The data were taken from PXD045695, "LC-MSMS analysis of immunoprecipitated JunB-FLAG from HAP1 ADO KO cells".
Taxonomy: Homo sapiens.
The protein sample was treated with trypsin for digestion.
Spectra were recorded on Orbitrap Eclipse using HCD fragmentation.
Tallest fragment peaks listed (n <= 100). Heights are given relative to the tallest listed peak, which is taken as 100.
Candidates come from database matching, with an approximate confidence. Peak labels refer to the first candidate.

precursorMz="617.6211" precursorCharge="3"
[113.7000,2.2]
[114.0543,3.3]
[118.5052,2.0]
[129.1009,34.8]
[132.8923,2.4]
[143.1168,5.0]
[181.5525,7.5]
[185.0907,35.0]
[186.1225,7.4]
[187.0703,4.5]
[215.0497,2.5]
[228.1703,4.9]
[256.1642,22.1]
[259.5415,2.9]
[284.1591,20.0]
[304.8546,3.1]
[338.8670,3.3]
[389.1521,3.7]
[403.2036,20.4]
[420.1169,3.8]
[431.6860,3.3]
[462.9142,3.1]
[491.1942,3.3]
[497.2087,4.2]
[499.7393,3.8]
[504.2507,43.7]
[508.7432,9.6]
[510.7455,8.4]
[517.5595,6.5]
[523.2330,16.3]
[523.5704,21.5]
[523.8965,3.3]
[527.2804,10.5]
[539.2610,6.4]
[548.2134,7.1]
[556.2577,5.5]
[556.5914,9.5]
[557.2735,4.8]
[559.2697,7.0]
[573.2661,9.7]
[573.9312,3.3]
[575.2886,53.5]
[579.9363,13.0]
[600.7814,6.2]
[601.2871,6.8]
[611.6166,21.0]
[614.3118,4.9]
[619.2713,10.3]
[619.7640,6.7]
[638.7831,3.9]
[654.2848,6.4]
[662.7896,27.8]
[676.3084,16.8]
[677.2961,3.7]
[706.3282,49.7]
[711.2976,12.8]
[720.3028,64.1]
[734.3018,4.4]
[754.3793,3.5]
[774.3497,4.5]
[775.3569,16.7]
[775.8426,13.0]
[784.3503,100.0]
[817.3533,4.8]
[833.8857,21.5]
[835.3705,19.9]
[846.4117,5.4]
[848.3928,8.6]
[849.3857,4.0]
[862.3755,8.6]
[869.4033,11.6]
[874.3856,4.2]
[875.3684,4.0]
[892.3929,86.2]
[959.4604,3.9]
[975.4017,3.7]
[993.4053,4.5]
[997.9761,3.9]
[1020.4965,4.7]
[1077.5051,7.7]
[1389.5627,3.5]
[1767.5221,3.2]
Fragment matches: y15^2 784.35, y9 892.39, y14^2 720.30, y6 575.29, y7 706.33, y5 504.25, b2 185.09, y13^2 662.79, a3 256.16, y15^3 13C 523.57, y16^2 833.89, precursor-18^3 611.62, y4 403.20, b3 284.16, y8 835.37, y15^3 523.23, y17^3 579.94, y15-17^2 775.84, y14-18^2 711.30, y17^2 869.40, b5 527.28, y12^2 619.27, b11^2 573.27, b10^2 508.74, y16^3 13C 556.59, y10^2 510.75, y11 1077.51, internal GK 186.12, y11^2 539.26, y16^3 556.26, internal VK 228.17, b6 614.31, y8-18 817.35, y6-18 557.27, y10 1020.50, b7 774.35, internal GE 187.07, y9-18 874.39, y9-17 875.37, b12^2 638.78, b9 959.46, internal DSC(cam)G 420.12, b10-18^2 499.74, b1 114.05, internal KDSC(cam) 491.19
Candidate sequences:
1. (ac)-AAVKDSC(cam)GKGEMATGNGR (0.99)
Modified residues: acetylation on the N-terminus and carbamidomethylation on C7 | Monoisotopic mass: 1849.8411 Da | Error: +0.2 ppm | Cleavages seen: 14 of 17 | Source protein: Prefoldin subunit 3 (VBP1, P61758) | Location: 2-19 | Organism: Homo sapiens | Precursor neutral mass: 1849.841 Da | Residues whose order the peaks leave open: G15-R18